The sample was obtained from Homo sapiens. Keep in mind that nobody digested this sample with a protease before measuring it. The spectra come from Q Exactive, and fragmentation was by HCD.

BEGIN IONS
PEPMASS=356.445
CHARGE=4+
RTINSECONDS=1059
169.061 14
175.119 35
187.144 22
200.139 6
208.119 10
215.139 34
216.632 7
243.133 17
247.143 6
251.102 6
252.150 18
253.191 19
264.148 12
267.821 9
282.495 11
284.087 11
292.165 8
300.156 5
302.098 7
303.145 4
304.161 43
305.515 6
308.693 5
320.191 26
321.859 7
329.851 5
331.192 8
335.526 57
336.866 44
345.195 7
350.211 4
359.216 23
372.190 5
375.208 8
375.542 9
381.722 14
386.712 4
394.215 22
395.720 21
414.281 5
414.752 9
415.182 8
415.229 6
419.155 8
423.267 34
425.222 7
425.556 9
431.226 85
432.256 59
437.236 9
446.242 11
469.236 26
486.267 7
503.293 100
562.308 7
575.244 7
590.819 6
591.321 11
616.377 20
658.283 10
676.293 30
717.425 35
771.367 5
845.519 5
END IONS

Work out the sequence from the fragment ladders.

With m/z 356.445 and charge 4+, the precursor has a neutral mass of 1421.751 Da.

We read the y series from the C-terminus, starting from water plus a proton (19.018):
y1 175.119: +156.101 = R
y2 304.161: +129.042 = E
y3 432.256: +128.095 = K
y4 503.293: +71.037 = A
y5 616.377: +113.084 = L/I
y6 717.425: +101.048 = T
y7 845.519: +128.094 = K
Delta mass, final y ion to intact peptide (MH+): 577.24 = unidentified residues

Beginning at a proton (1.007), read the b ions from the N-terminus:
b2 243.133: +242.126 = perhaps E + L/I, or K + N (order unknown)
b3 300.156: +57.023 = G
b4 415.182: +115.026 = D

Given the precursor mass, the b ion at 415.182 and the y ion at 845.519 break bonds that are 163.06 apart: Y

Result: <242.126>GDYKTLAKER, incomplete where a mass is shown. Mass does not tell L from I, so L stands for either.

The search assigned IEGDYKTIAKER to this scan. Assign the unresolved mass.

The gap of 242.126 is IE, calculated 242.127.
Total: 1421.751 Da calculated, 1421.751 Da from the precursor.

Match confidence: 99%
Peak assignments: y4 503.293, y3 432.256, y8+++ 336.866, y2 304.161, y1 175.119, y6 717.425, a2 215.139, y7++ 423.267, y6++ 359.216, y10+++ 394.215, y5 616.377, y4++ 252.150, b2 243.133, int(EGD-H2O) 284.087, y3-NH3++ 208.119, y7-NH3++ 414.752, y9+++ M+1 375.542, b4 415.182, y9+++ 375.208, int(YK) 292.165, y9++ 562.308, y4-NH3 486.267, y3++ 216.632, int(EGD) 302.098, y3-NH3 415.229, y10++ 590.819, int(AK) 200.139, b3 300.156, y5++ 308.693, y7 845.519, y6-H2O++ 350.211